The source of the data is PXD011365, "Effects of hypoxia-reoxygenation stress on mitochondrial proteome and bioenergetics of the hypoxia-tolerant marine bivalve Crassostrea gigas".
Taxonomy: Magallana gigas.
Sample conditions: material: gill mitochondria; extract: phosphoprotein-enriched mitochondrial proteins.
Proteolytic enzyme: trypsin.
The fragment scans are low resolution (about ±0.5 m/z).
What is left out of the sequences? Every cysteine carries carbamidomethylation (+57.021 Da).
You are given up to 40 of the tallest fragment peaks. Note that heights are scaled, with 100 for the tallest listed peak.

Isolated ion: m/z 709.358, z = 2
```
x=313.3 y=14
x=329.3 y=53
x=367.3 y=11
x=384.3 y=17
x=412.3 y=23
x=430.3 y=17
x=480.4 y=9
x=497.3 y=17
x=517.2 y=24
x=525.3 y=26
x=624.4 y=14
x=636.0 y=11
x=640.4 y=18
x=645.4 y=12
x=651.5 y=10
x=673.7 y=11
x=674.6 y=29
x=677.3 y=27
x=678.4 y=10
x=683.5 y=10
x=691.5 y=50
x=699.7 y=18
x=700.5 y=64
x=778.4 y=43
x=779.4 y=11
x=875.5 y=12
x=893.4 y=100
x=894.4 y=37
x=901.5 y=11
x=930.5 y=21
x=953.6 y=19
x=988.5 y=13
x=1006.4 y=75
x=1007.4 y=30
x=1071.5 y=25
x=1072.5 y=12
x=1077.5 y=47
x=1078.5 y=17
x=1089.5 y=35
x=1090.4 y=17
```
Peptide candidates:
1. LGGLALDTCSTPGR	very high
PTMs: only the fixed ones | Molecular formula: C58H100N18O21S | Monoisotopic mass: 1416.7031 Da | Share of listed intensity explained: 78% | Bond coverage: 9 of 13 | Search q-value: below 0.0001 | Neutral mass: 1416.701 Da | Residues whose order the peaks leave open: L1-G2, G3-L4, P12-R14
Ion assignments: 313.3 (a(4)) | 329.3 (y(3)) | 384.3 (a(5)) | 412.3 (b(5)) | 430.3 (y(4)) | 497.3 (a(6)) | 517.2 (y(5)) | 525.3 (b(6)) | 624.4 (y(12)^2) | 640.4 (b(7)) | 677.3 (y(6)) | 678.4 (y(6) 13C) | 700.5 (precursor-18^2) | 778.4 (y(7)) | 779.4 (y(7) 13C) | 893.4 (y(8)) | 894.4 (y(8) 13C) | 901.5 (b(9)) | 988.5 (b(10)) | 1006.4 (y(9)) | 1007.4 (y(9) 13C) | 1071.5 (b(11)-18) | 1072.5 (b(11)-18 13C) | 1077.5 (y(10)) | 1078.5 (y(10) 13C) | 1089.5 (b(11)) | 1090.4 (b(11) 13C)